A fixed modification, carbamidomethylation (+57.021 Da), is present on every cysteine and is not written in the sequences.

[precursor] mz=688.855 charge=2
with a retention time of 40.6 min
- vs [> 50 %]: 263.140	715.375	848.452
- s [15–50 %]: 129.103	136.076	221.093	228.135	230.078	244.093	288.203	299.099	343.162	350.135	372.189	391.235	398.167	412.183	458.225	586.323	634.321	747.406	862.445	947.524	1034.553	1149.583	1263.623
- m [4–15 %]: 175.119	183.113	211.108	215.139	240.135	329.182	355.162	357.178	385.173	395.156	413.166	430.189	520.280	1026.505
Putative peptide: INDSVTLNEKPF (firm, 99%)
Bond coverage: 10 of 11; Taxon: Homo sapiens; Residues the ladder does not order: P11-F12
Identified fragments: {"b2-17": 211.108, "internal TL": 215.139, "b2": 228.135, "internal ND": 230.078, "internal NE": 244.093, "y2": 263.140, "internal TLN": 329.182, "b3": 343.162, "internal LNE": 357.178, "internal NEK": 372.189, "y3": 391.235, "b4-18": 412.183, "b4-17": 413.166, "internal TLNE": 458.225, "y4": 520.280, "y5": 634.321, "y6": 747.406, "y7": 848.452, "y8": 947.524, "y9": 1034.553, "y10": 1149.583, "y11": 1263.623}

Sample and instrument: Biological source: Homo sapiens. Fragmentation used: HCD.